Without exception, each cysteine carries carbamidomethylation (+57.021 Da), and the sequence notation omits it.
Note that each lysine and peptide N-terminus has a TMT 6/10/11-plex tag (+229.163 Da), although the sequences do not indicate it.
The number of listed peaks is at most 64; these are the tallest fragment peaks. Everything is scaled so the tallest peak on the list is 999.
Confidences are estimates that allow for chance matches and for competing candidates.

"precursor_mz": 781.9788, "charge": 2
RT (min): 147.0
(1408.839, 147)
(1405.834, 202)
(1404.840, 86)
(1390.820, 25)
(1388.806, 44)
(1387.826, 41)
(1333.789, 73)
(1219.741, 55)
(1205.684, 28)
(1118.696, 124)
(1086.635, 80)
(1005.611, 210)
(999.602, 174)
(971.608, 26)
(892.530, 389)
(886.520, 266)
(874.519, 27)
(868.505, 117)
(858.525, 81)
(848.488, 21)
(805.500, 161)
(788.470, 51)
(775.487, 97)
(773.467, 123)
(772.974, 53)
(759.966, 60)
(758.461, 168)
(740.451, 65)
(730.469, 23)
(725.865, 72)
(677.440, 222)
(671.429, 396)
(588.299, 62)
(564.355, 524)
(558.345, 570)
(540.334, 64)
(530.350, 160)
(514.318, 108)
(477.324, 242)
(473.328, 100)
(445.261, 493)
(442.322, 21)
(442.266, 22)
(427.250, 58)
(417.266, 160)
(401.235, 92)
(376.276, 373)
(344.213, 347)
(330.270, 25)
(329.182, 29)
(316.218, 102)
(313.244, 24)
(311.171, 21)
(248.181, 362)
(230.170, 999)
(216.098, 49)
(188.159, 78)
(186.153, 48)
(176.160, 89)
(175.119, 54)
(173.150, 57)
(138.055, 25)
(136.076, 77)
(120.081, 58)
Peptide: NTLLSQISTK (confidence 99%)
Intensity explained: 76% | Cleavages seen: 9 of 9 | Protein: Golgin subfamily B member 1 (GOLGB1, Q14789) | Taxon: Homo sapiens
Ion assignments: 216.098 -> int(SQ); 230.170 -> whole tag; 311.171 -> int(LSQ-H2O); 316.218 -> a1; 329.182 -> int(LSQ); 344.213 -> b1; 376.276 -> y1; 417.266 -> a2; 427.250 -> b2-H2O; 442.266 -> int(LLSQ); 445.261 -> b2; 477.324 -> y2; 530.350 -> a3; 540.334 -> b3-H2O; 558.345 -> b3; 564.355 -> y3; 671.429 -> b4; 677.440 -> y4; 730.469 -> a5; 740.451 -> b5-H2O; 758.461 -> b5; 772.974 -> prec-H2O++; 773.467 -> prec-NH3++; 788.470 -> y5-NH3; 805.500 -> y5; 858.525 -> a6; 868.505 -> b6-H2O; 874.519 -> y6-H2O; 886.520 -> b6; 892.530 -> y6; 971.608 -> a7; 999.602 -> b7; 1005.611 -> y7; 1086.635 -> b8; 1118.696 -> y8; 1219.741 -> y9

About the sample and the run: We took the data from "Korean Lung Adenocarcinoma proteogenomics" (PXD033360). The sample was sourced from Homo sapiens. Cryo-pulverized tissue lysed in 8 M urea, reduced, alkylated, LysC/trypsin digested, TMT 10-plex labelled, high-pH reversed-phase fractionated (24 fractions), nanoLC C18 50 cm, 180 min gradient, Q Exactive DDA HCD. Conditions of this sample: material: lung tissue; clinical group: never-smoker lung adenocarcinoma without EGFR or ALK alteration; extract: tryptic peptides, high-pH reversed-phase fraction, global proteome; fraction: 22. Proteins were cut into peptides with trypsin. Acquisition: HCD on Q Exactive.